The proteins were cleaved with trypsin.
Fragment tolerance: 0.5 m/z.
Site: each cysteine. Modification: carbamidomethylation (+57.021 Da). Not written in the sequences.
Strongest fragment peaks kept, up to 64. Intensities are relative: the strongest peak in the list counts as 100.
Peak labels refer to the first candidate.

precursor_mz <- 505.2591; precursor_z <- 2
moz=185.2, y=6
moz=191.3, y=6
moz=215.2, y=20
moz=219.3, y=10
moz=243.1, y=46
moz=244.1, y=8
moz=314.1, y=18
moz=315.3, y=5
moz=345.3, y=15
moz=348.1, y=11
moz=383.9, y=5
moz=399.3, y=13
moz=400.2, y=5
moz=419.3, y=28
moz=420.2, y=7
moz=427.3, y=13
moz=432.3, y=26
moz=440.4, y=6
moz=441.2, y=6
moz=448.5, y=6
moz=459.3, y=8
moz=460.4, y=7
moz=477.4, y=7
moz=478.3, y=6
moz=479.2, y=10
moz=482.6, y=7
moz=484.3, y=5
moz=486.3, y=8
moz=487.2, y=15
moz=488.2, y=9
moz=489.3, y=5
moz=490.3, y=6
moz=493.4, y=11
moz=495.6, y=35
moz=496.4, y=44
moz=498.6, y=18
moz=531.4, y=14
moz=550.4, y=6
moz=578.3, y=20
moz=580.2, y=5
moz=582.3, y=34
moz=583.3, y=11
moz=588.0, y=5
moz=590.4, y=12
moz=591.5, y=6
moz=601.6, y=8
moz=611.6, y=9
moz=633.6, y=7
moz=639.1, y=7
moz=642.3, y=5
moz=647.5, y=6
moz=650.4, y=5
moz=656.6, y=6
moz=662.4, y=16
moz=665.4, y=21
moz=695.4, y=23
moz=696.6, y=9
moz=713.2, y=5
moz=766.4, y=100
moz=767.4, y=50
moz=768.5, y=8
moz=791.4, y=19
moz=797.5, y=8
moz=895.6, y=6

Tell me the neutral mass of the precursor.
1008.504 Da. Working: subtract the proton mass 1.00728 from the m/z, then multiply by 2.

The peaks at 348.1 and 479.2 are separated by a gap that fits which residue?
The step is 131.1; methionine (M) has residue mass 131.0 and matches it.

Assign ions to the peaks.
| m/z | ion |
|---|---|
| 496.4 | p-H2O++ |
| 432.3 | y4+ |
| 665.4 | b6+ |
| 578.3 | b5+ |
| 791.4 | y7+ |
| 662.4 | y6+ |
| 345.3 | y3+ |
| 531.4 | y5+ |
| 348.1 | b3+ |
| 219.3 | b2+ |
| 479.2 | b4+ |

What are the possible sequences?
AFEMVSGLR
Probability: 98%

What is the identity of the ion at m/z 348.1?
Ion b3+ is the peak at m/z 348.1: the first 3 residues (AFE), charge 1+.